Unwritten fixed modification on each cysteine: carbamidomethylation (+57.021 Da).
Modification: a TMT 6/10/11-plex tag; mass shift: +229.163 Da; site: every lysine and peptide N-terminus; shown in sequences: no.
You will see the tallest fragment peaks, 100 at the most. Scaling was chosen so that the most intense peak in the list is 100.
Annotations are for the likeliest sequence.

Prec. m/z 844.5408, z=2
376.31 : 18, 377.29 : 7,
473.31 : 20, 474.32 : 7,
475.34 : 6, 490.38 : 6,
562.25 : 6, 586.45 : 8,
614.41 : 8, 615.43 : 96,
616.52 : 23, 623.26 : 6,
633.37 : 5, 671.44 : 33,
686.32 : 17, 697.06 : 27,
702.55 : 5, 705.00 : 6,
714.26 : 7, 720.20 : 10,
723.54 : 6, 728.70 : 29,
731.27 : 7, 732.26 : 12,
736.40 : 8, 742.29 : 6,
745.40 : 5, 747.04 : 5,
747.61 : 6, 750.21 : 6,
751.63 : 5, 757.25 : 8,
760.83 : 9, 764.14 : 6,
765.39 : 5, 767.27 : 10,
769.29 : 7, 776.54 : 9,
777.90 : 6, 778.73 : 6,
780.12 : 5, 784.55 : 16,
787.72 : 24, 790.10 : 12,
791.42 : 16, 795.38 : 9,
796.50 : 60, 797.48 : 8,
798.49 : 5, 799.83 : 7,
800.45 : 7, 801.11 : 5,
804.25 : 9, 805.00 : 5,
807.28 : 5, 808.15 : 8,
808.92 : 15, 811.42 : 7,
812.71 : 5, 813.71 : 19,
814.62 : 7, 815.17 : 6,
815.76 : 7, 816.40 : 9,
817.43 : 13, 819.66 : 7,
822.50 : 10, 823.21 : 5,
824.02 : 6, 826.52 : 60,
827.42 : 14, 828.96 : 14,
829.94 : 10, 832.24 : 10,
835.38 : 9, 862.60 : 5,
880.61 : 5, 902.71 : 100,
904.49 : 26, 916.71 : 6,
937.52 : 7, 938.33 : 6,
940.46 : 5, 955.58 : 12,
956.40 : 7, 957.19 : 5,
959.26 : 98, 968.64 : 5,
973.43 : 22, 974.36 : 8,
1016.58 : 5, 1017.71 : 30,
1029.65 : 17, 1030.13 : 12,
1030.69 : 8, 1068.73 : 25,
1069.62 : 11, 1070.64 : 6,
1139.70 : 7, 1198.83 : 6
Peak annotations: 376.31 [y(1)] | 475.34 [y(2)] | 671.44 [y(4)] | 784.55 [y(5)] | 968.64 [y(7)] | 1198.83 [y(9)] | 490.38 [b(2)] | 791.42 [b(5)] | 904.49 [b(6)] | 1017.71 [b(7)] | 880.61 [y(6)-NH3] | 835.38 [parent-H2O++]
Sequence: FLTEALLPVVK
Confidence in the match: 90%
Modified residues: only the fixed ones
Elemental formula: C76[13C]8H140N14[15N]2O19
Calculated monoisotopic mass: 1687.0690 Da
Precursor error: -1.1 ppm
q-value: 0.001
Source protein: Mediator of RNA polymerase II transcription subunit 23 (Med23, Q80YQ2)
Location: 1230-1240
Observed mass: 1687.067 Da
Residues the ladder does not order: F1-L2, T3-E4, P8-V9

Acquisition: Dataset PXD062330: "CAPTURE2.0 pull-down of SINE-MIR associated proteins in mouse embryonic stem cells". The sample material stems from Mus musculus. The study asks which proteins associate with MIR (a SINE transposable element family) in mouse embryonic stem cells. Cell lines expressing biotinylated dCas9 with MIR-targeting sgRNAs were used for CAPTURE2.0 biotin pull-down, and the captured proteins were quantified by TMT-labelled mass spectrometry, with the conditions multiplexed in one run. Recorded for this sample: strain: embryonic stem cells; material: cells; extract: CAPTURE2.0 biotin pull-down (biotinylated dCas9 with MIR-targeting sgRNAs). Digested with trypsin. For these measurements the instrument was Orbitrap Eclipse and fragmentation was done by CID. The fragment scans are low resolution (about ±0.5 m/z).